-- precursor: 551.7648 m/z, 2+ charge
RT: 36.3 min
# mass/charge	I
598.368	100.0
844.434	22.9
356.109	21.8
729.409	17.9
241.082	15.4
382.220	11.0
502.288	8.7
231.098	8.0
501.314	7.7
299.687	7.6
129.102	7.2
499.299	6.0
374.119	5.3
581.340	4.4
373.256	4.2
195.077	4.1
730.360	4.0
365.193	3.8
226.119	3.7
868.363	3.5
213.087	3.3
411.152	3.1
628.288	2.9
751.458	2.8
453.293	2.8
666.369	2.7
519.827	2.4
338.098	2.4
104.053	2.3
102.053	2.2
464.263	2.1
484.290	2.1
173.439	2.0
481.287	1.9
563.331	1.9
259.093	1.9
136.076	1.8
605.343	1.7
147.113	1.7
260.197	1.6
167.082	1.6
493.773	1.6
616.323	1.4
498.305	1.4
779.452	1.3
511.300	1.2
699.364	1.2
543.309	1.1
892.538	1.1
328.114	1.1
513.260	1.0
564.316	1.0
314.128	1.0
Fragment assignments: 373.256 is y3 +RVV; 501.314 is y4 +Q; 598.368 is y5 +P; 299.687 is y5^2+; 729.409 is y6 +M; 844.434 is y7 +D; 259.093 is b2 +EE; 374.119 is b3 +D; 484.290 is y4-17; 581.340 is y5-17; 241.082 is b2-18; 356.109 is b3-18; 868.363 is b7-18; 231.098 is a2; 226.119 is int. PQ; 382.220 is int. PQR; 481.287 is int. PQRV; 513.260 is int. MPQR; 104.053 is M immonium
Interpretation: EEDMPQRVV (99%)
Modifications: none
Calculated monoisotopic mass: 1101.5125 Da
Mass error: +2.3 ppm
Share of listed intensity explained: 74%
Bond coverage: 5 of 8
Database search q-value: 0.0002
Protein match: Mediator of DNA damage checkpoint protein 1 (MDC1, Q14676)
Taxon: Homo sapiens

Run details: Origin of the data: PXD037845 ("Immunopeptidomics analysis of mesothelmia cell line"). Source organism: Homo sapiens. The samples were not digested with a protease. Instrument | Orbitrap Fusion.